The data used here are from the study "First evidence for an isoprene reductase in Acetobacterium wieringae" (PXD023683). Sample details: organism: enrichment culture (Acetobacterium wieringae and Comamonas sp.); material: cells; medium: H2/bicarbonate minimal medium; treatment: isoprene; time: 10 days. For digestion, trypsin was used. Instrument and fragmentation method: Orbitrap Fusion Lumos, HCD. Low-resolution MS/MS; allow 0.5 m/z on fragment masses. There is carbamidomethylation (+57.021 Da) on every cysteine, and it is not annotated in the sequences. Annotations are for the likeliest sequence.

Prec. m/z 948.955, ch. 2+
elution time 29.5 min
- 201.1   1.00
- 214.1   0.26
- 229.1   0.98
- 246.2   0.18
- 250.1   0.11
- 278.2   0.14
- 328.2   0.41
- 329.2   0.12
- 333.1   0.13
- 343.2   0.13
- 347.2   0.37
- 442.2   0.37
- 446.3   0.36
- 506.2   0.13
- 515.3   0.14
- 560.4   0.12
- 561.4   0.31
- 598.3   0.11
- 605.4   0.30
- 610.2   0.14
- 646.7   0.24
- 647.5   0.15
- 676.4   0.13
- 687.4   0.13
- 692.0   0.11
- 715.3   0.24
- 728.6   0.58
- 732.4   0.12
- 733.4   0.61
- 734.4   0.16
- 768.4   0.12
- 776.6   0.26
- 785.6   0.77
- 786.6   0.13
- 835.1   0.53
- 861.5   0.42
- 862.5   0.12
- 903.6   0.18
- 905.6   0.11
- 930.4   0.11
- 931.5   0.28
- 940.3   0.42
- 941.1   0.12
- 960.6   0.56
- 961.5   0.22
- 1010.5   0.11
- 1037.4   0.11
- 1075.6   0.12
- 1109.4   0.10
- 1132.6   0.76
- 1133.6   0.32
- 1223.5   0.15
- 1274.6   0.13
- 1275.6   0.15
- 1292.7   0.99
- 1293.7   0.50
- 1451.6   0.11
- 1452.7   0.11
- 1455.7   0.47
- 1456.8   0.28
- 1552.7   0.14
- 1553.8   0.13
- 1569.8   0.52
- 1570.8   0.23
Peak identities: y2 +VK at 246.2 | y3 +T at 347.2 | y4 +V at 446.3 | y5 +D at 561.4 | y6 +D at 676.4 | y7 +G at 733.4 | y8 +K at 861.5 | y9 +V at 960.6 | y10 +D at 1075.6 | y11 +G at 1132.6 | y12 +C at 1292.7 | y13 +Y at 1455.7 | y13(2+) at 728.6 | y14 +N at 1569.8 | y14(2+) at 785.6 | y15(2+) +V at 835.1 | b2 +DI at 229.1 | b3 +V at 328.2 | b4 +N at 442.2 | b5 +Y at 605.4 | b13 at 1451.6 | y7-H2O at 715.3 | y12-H2O at 1274.6 | y12-NH3 at 1275.6 | y14-NH3 at 1552.7 | a2 at 201.1 | p-H2O(2+) at 940.3 | y7 isotope at 734.4 | y8 isotope at 862.5 | y9 isotope at 961.5 | y11 isotope at 1133.6 | y12 isotope at 1293.7 | b13 isotope at 1452.7 | y13 isotope at 1456.8 | y14-NH3 isotope at 1553.8 | y14 isotope at 1570.8
Sequence: DIVNYCGDVKGDDVTVK
Confidence in the match: 99%
Could also be: -
Intensity explained: 78% | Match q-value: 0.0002 | Precursor neutral mass: 1895.895 Da | Residues whose order the peaks leave open: D1-I2, V16-K17